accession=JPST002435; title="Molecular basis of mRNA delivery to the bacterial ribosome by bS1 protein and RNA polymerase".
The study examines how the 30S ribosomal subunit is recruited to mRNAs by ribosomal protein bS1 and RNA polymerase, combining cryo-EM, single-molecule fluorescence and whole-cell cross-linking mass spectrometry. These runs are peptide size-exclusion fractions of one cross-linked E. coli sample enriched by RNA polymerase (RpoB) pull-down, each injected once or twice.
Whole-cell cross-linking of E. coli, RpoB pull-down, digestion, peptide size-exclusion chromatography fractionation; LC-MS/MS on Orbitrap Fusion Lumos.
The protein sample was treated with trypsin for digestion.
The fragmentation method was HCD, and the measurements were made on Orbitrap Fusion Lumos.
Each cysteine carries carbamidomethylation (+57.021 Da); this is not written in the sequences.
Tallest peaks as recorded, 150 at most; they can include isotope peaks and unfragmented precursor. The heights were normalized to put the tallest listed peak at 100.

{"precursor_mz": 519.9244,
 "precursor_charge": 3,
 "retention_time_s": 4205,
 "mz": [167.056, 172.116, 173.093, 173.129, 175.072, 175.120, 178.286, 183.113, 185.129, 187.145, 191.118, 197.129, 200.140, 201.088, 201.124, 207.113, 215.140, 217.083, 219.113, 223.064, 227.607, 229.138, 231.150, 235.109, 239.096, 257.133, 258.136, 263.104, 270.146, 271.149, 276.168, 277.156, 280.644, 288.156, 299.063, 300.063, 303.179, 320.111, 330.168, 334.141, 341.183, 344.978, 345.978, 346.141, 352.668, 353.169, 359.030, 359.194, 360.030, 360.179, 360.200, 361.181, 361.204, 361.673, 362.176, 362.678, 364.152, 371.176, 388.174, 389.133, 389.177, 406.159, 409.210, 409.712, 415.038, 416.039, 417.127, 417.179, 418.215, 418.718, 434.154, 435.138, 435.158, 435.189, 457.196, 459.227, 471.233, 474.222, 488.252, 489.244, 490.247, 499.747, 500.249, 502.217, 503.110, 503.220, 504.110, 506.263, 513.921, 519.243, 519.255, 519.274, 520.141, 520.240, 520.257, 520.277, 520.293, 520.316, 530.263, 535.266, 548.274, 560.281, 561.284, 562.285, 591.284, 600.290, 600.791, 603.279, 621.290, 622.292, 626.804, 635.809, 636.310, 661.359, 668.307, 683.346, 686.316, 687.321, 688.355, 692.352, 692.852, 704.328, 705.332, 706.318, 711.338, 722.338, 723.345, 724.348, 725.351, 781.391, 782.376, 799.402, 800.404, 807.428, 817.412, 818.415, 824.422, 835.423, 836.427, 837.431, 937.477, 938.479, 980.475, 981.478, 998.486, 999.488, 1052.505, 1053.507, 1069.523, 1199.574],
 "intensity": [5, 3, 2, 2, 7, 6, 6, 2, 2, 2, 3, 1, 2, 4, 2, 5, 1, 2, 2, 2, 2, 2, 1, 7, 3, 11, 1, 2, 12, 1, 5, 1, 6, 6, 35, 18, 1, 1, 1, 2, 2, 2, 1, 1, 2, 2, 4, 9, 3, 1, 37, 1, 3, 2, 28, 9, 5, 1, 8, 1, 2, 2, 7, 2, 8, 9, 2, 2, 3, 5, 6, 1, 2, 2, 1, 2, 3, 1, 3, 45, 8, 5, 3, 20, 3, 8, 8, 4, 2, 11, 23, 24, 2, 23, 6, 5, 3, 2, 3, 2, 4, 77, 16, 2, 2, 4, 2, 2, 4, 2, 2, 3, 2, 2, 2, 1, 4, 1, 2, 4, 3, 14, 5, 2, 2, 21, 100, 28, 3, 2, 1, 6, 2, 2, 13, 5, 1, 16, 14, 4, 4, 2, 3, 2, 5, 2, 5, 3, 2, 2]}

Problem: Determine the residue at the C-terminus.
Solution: It is arginine (R).

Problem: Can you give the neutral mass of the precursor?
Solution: Take the m/z, subtract 1.00728, multiply what remains by 3, and you get 1556.751 Da.

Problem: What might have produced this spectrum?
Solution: SSLAFDTLYAEGQR - 99%

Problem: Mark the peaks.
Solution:
mz,ion
173.093,int(AE-CO)
173.129,int(SL-CO)
175.072,b2
175.120,y1
183.113,int(SL-H2O)
185.129,int(LA)
187.145,int(TL-CO)
191.118,int(AF-CO)
197.129,int(TL-H2O)
201.088,int(AE)
201.124,int(SL)
207.113,int(YA-CO)
215.140,int(TL)
217.083,int(DT)
219.113,int(AF)
235.109,int(YA)
263.104,int(FD)
270.146,b3-H2O
271.149,b3-H2O isotope
277.156,int(LY)
280.644,y5 2+
288.156,b3
303.179,y2
330.168,int(DTL)
334.141,int(AFD)
341.183,b4-H2O
346.141,int(FDT-H2O)
359.194,b4
360.200,y3
361.204,y3 isotope
362.176,y6 2+
362.678,y6 2+ isotope
364.152,int(FDT)
418.718,y7 2+
435.189,int(AFDT)
471.233,y4-H2O
488.252,b5-H2O
489.244,y4
490.247,y4 isotope
506.263,b5
513.921,parent-H2O 3+
560.281,y5
561.284,y5 isotope
562.285,y5 2nd isotope
591.284,y10-H2O 2+
600.290,y10 2+
600.791,y10 2+ isotope
603.279,b6-H2O
621.290,b6
622.292,b6 isotope
626.804,y11-H2O 2+
635.809,y11 2+
636.310,y11 2+ isotope
683.346,y12-H2O 2+
692.352,y12 2+
692.852,y12 2+ isotope
704.328,b7-H2O
705.332,b7-H2O isotope
706.318,y6-NH3
722.338,b7
723.345,y6
724.348,y6 isotope
725.351,y6 2nd isotope
807.428,a8
817.412,b8-H2O
818.415,b8-H2O isotope
835.423,b8
836.427,b8 isotope
837.431,b8 2nd isotope
937.477,y8
938.479,y8 isotope
980.475,b9-H2O
981.478,b9-H2O isotope
998.486,b9
999.488,b9 isotope
1052.505,y9
1053.507,y9 isotope
1069.523,b10
1199.574,y10

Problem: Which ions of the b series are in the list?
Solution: b2, b3, b4, b5, b6, b7, b8, b9 and b10.

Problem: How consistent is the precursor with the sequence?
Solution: The computed m/z is 519.9230; the error is therefore +2.7 ppm.

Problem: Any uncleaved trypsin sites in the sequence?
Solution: No site was missed.

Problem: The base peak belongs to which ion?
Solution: The signal at m/z 723.345 corresponds to y6, namely the last 6 residues (YAEGQR), charge 1+.